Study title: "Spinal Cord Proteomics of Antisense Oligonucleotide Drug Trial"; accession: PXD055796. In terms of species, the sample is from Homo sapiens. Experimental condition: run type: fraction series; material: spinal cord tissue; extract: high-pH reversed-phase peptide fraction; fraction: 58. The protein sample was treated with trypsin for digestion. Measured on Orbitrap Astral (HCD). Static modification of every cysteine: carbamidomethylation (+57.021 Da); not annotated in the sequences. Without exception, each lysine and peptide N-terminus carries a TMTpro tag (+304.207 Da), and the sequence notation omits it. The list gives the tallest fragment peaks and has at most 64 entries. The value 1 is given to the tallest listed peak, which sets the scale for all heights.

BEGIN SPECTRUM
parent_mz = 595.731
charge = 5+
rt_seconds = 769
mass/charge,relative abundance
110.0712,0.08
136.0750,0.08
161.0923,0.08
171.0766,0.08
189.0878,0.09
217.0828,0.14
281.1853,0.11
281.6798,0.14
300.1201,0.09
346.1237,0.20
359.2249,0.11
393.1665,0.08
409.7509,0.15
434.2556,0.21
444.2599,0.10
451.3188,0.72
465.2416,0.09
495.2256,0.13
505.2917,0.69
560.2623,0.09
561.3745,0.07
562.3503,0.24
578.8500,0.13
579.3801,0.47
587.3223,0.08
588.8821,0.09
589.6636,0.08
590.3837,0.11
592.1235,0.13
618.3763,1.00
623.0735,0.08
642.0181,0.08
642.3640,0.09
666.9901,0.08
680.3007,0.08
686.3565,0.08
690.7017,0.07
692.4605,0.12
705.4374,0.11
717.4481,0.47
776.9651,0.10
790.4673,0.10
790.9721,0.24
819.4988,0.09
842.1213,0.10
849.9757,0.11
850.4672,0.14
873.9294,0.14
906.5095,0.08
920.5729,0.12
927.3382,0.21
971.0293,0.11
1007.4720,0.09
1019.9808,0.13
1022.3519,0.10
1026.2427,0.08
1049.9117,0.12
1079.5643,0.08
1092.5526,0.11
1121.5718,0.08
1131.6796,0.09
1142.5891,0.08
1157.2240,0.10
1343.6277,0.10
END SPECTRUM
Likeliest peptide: EAIVTSEELGQDLEHVEVLQK, probability 99%
Modifications: only the fixed ones; Share of listed intensity explained: 59%; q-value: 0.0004; Protein: Spectrin alpha chain, non-erythrocytic 1 (SPTAN1, Q13813); Residues: 169-189; Precursor neutral mass: 2973.619 Da; Order taken from the database: T5-S6, G10-E14, H15-V16
Ions assigned: 110.0712 [immonium H]; 161.0923 [internal TS-CO]; 171.0766 [internal TS-H2O]; 189.0878 [internal TS]; 217.0828 [internal SE]; 281.6798 [y2-NH3++]; 346.1237 [internal SEE]; 434.2556 [b1]; 451.3188 [y1]; 465.2416 [internal HVEV]; 505.2917 [b2]; 562.3503 [y2-NH3]; 578.8500 [y7++]; 579.3801 [y2]; 590.3837 [a3]; 592.1235 [parent-H2O^5]; 618.3763 [b3]; 690.7017 [y15+++]; 692.4605 [y3]; 717.4481 [b4]; 849.9757 [y12++]; 906.5095 [y13++]; 920.5729 [y5]; 971.0293 [y14++]; 1092.5526 [b17++]